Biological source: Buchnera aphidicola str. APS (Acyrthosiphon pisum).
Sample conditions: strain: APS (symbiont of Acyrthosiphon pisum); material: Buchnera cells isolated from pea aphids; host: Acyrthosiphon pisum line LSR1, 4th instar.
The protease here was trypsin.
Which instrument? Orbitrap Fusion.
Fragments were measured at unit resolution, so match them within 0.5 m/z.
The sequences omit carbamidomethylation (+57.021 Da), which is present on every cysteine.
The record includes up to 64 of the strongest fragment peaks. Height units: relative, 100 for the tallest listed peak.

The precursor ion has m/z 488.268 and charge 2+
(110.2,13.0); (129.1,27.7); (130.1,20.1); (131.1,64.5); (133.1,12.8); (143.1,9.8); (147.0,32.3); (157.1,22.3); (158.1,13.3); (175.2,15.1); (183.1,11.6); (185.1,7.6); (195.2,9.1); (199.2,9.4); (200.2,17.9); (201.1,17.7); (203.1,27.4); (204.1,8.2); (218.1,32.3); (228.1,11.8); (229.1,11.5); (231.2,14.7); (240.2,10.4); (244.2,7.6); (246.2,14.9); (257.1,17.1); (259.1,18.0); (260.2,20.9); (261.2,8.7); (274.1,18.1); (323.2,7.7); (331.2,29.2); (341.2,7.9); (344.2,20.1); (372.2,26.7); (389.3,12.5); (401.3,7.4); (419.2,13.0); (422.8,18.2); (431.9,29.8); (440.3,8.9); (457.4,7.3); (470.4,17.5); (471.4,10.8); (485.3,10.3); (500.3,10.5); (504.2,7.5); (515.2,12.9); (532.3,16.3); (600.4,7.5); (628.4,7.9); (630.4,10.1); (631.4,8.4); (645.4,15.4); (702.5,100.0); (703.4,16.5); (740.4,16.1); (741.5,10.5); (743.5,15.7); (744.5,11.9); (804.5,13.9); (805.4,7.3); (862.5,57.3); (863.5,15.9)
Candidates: {"LCGSNILAK": 0.99}
Modifications: only the fixed ones; Molecular formula: C41H74N12O13S; Calculated monoisotopic mass: 974.5219 Da; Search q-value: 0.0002; Protein: ATP synthase gamma chain (atpG, P57123); Location: 128-136; Observed mass: 974.521 Da
Fragment assignments: 702.5: y7+ | 862.5: y8+ | 218.1: y2+ | 147.0: y1+ | 431.9: y8++ | 331.2: y3+ or b3+ | 129.1: y1-H2O+ | 274.1: b2+ | 200.2: y2-H2O+ | 703.4: y7+ isotope | 532.3: b5+ | 740.4: b7-H2O+ | 863.5: y8+ isotope | 645.4: y6+ or b6+ | 246.2: a2+ | 515.2: b5-NH3+ | 323.2: y6++ | 504.2: a5+